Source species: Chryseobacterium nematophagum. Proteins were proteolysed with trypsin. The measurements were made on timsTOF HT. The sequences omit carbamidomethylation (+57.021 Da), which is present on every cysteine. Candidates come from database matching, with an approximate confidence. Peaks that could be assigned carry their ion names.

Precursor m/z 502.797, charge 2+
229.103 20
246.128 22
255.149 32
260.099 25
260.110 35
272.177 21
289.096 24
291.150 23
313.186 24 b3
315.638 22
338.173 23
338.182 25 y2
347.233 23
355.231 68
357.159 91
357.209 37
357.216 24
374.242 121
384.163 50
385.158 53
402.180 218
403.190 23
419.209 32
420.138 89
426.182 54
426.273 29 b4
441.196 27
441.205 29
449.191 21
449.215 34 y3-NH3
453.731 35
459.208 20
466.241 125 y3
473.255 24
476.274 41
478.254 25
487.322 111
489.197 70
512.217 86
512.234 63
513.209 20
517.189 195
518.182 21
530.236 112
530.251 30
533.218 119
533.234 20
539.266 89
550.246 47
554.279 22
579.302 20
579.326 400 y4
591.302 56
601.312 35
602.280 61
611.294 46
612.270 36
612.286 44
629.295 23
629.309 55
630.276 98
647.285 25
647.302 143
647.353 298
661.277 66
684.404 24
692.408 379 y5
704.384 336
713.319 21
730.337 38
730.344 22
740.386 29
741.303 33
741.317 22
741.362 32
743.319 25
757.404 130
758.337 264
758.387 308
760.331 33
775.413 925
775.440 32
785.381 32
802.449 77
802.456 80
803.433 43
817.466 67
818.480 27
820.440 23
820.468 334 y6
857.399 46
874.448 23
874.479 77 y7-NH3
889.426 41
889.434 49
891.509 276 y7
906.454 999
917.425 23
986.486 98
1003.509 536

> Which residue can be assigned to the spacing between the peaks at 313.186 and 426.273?
The peaks are 113.087 apart, matching leucine or isoleucine (L/I) with residue mass 113.084.

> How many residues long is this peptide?
Residue count: 8.

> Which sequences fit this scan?
1. IAQLLQYR (99%)

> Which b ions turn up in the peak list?
b3 and b4.

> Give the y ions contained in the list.
y2, y3, y4, y5, y6 and y7.